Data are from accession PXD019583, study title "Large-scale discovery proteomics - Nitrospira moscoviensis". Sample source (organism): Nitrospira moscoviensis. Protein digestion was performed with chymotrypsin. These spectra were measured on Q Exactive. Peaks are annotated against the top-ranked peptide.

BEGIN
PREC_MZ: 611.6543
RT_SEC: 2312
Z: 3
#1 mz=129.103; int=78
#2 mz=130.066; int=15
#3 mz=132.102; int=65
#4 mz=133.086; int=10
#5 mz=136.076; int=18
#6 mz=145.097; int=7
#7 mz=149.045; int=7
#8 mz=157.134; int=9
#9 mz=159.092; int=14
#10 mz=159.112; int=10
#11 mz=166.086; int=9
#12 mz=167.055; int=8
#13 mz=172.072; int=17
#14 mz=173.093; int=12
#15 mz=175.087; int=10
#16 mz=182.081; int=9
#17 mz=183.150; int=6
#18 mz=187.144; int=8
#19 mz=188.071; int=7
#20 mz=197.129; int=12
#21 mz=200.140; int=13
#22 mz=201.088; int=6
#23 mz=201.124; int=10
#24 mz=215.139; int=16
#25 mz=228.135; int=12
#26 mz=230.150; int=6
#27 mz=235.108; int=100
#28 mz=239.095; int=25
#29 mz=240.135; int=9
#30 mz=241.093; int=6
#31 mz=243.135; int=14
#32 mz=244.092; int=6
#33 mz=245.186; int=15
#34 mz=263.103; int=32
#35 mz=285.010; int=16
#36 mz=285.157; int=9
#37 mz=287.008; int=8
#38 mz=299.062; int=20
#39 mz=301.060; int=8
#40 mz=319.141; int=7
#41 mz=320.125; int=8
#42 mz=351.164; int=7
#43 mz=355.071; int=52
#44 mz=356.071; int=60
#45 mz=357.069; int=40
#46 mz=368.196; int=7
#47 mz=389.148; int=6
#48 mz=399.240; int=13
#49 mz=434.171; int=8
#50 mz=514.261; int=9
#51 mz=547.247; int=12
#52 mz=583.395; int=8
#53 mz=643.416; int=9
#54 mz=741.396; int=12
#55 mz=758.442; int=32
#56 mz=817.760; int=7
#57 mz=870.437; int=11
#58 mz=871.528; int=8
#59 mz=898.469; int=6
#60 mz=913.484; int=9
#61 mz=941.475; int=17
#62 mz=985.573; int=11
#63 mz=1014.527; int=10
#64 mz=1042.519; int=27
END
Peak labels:
132.102  y1+
235.108  a2+
245.186  y2+
263.103  b2+
285.157  internal GNL
319.141  internal FGN
320.125  b3+
399.240  internal RIE
434.171  b4+
514.261  internal DRIE
547.247  b5+
643.416  y5+
758.442  y6+
871.528  y7+
985.573  y8+
Suggested sequence: DFGNLTAENIDRIEIL
Chance of being right: 99%
Chemical formula: C80H129N21O28
Precursor mass error: +5.2 ppm
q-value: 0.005
Source protein: Putative Vitamin B12 transporter BtuB (NITMOv2_1830, A0A0K2GBC1)
Location: 130-145
Species: Nitrospira moscoviensis